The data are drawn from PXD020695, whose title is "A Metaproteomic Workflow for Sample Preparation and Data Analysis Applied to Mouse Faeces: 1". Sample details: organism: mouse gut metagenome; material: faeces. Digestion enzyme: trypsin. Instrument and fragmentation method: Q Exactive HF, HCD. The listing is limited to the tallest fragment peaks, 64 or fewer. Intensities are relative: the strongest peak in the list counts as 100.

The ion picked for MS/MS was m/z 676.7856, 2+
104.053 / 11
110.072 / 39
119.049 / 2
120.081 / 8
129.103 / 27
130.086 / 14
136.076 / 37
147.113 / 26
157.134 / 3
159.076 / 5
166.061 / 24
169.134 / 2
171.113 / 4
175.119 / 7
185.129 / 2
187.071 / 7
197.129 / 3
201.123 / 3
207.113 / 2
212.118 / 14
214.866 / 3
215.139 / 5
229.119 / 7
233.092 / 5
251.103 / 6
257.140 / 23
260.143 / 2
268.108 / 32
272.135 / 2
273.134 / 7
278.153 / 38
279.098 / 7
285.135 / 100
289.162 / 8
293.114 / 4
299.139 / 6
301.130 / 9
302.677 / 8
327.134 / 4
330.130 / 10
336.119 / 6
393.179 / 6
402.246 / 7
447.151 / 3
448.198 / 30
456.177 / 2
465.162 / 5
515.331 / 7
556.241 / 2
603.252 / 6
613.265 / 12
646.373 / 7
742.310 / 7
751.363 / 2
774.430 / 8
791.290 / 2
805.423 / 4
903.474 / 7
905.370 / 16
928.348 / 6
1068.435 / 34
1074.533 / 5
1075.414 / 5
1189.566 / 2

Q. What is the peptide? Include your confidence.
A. FHYYEGYDMK
How sure: firm, 99%

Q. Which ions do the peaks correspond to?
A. 104.053 = imm(M), 110.072 = imm(H), 120.081 = imm(F), 129.103 = y1-H2O, 130.086 = y1-NH3, 136.076 = imm(Y), 147.113 = y1, 159.076 = internal EG-CO, 187.071 = internal EG, 251.103 = internal YD-CO, 257.140 = a2, 260.143 = y2-H2O, 273.134 = internal HY-CO, 278.153 = y2, 279.098 = internal YD, 285.135 = b2, 293.114 = internal YE, 299.139 = internal YY-CO, 301.130 = internal HY, 327.134 = internal YY, 336.119 = internal GYD, 393.179 = y3, 448.198 = b3, 456.177 = internal YYE, 465.162 = internal EGYD, 556.241 = y4, 603.252 = y9++, 613.265 = y5, 742.310 = y6, 905.370 = y7, 1068.435 = y8, 1075.414 = b8

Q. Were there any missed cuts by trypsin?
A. None were missed.

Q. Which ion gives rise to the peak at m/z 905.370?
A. m/z 905.370: y7, the last 7 residues (YEGYDMK), charge 1+.